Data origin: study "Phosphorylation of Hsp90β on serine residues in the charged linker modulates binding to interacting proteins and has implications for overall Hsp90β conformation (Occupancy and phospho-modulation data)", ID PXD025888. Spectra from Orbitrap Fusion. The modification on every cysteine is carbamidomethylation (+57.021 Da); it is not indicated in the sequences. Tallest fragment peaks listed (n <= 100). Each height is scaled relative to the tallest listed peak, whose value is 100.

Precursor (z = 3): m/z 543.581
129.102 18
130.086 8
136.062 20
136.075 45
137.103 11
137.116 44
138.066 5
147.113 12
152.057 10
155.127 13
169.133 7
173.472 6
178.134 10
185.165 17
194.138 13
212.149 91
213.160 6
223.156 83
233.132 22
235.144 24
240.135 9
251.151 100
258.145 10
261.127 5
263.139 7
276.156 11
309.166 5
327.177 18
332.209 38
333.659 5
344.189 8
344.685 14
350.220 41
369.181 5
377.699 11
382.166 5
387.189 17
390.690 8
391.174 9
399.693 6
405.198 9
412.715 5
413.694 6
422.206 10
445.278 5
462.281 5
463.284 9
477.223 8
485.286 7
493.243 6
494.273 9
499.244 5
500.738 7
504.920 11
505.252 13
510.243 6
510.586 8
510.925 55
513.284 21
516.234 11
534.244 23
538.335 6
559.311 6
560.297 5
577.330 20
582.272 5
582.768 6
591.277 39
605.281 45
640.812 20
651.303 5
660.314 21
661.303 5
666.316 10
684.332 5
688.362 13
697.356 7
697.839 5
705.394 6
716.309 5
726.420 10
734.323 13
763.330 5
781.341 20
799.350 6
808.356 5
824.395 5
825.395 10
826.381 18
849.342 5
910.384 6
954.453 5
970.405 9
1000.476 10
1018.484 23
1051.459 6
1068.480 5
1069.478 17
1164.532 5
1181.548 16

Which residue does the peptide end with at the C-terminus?
K = lysine.

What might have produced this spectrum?
1. HLVYES[Phospho]DQNK[Label:13C(6)15N(2)]DGK[Label:13C(6)15N(2)]	near certain, 99%

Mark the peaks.
| m/z | ion |
|---|---|
| 155.127 | y1+ |
| 212.149 | y2+ |
| 327.177 | y3+ |
| 463.284 | y4+ |
| 577.330 | y5+ |
| 705.394 | y6+ |
| 251.151 | b2+ |
| 350.220 | b3+ |
| 513.284 | b4+ |
| 137.116 | y1-H2O+ |
| 194.138 | y2-H2O+ |
| 309.166 | y3-H2O+ |
| 445.278 | y4-H2O+ |
| 559.311 | y5-H2O+ |
| 560.297 | y5-NH3+ |
| 688.362 | y6-NH3+ |
| 344.189 | y6-H2O++ |
| 344.685 | y6-NH3++ |
| 1018.484 | y9-H3PO4+ |
| 1181.548 | y10-H3PO4+ |
| 591.277 | y10-H3PO4++ |
| 640.812 | y11-H3PO4++ |
| 697.356 | y12-H3PO4++ |
| 332.209 | b3-H2O+ |
| 826.381 | b7-H3PO4+ |
| 413.694 | b7-H3PO4++ |
| 1068.480 | b9-H3PO4+ |
| 660.314 | b11-H3PO4++ |
| 223.156 | a2+ |
| 485.286 | a4+ |
| 510.925 | precursor-H3PO4+++ |
| 185.165 | int LV-CO |
| 213.160 | int LV |
| 235.144 | int VY-CO |
| 263.139 | int VY |
| 136.075 | Y immonium |